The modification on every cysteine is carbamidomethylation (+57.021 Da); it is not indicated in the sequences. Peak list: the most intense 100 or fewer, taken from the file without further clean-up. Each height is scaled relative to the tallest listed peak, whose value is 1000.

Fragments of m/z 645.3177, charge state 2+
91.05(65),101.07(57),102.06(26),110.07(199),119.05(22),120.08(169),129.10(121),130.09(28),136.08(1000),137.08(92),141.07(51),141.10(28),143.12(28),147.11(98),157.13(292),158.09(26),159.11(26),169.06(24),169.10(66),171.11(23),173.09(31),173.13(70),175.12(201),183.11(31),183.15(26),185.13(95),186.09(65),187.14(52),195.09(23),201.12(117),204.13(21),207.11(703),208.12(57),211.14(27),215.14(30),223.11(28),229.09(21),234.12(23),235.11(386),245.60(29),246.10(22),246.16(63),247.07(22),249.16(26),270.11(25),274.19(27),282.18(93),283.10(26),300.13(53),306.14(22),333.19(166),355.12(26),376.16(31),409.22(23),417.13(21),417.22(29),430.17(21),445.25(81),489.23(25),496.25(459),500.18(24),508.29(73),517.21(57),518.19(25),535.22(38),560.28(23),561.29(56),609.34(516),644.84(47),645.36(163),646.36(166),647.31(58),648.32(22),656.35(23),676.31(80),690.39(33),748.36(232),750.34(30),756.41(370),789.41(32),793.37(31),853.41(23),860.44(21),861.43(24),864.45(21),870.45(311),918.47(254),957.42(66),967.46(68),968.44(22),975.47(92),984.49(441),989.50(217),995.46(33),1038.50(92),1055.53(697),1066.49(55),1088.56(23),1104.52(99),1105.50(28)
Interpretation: AYANNFLYSAR - 0.99
PTMs: none
Matched intensity: 58%
Protein match: NADH dehydrogenase [ubiquinone] iron-sulfur protein 4, mitochondrial (BJF96_g9080, A0A2J8BS60)
Residues: 181-191
Species: Verticillium dahliae
Measured neutral mass: 1288.621 Da
Residues the ladder does not order: A1-Y2
Interpreted peaks: 175.12 y1 | 246.16 y2 | 333.19 y3 | 496.25 y4 | 609.34 y5 | 756.41 y6 | 870.45 y7 | 984.49 y8 | 1055.53 y9 | 235.11 b2 | 306.14 b3 | 158.09 y1-NH3 | 967.46 y8-NH3 | 1038.50 y9-NH3 | 517.21 b5-NH3 | 207.11 a2 | 186.09 internal AN | 229.09 internal NN | 300.13 internal ANN | 376.16 internal NNF | 120.08 immonium F | 136.08 immonium Y | 137.08 immonium Y isotope | 208.12 a2 isotope

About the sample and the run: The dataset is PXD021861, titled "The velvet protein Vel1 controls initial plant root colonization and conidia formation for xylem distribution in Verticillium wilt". The sample originates from Verticillium dahliae JR2. Sample details: strain: JR2; material: mycelium; medium: potato dextrose medium; time: 72 h growth; extract: GFP-Trap affinity pull-down. Protease: trypsin. Which instrument? Q Exactive HF. Fragment m/z values are singly charged equivalents where a charge could be assigned, and as recorded otherwise.